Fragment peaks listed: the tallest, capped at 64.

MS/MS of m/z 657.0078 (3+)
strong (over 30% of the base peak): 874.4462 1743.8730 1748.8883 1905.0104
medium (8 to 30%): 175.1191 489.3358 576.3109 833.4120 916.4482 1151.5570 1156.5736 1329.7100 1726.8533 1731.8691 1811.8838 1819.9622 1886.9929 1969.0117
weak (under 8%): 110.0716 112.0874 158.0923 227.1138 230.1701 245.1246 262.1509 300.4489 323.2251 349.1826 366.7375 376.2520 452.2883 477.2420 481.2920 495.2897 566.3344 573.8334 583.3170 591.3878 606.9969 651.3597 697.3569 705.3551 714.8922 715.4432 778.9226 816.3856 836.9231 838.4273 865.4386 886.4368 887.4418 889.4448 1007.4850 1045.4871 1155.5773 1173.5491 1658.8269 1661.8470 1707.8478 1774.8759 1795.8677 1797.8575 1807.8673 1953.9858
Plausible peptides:
1. [TMTpro]-ALSRQEM[Oxidation]QEVQSSR (very high)
Modifications: a TMTpro tag on the N-terminus and oxidation on M7
Formula: C73[13C]7H138N24[15N]2O29S
Calculated monoisotopic mass: 1968.0019 Da
Explained peaks:
175.1191,y1
262.1509,y2
349.1826,y3
477.2420,y4
576.3109,y5
705.3551,y6
833.4120,y7
376.2520,b1
489.3358,b2
366.7375,b4^2
495.2897,b6^2
697.3569,b9^2
158.0923,y1-NH3
245.1246,y2-NH3
816.3856,y7-NH3
916.4482,y8-CH4SO
1045.4871,y9-CH4SO
1173.5491,y10-CH4SO
715.4432,b4-NH3
1329.7100,b9-CH4SO
889.4448,b13-NH3^2
1969.0117,precursor
112.0874,Imm-R-NH3

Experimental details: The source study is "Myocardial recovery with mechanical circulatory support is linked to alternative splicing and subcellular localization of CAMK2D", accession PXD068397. The sample was taken from Homo sapiens. The proteins were cleaved with trypsin. These spectra were measured on Q Exactive HF-X. Charge deconvolution was applied to those fragments whose charge was readable.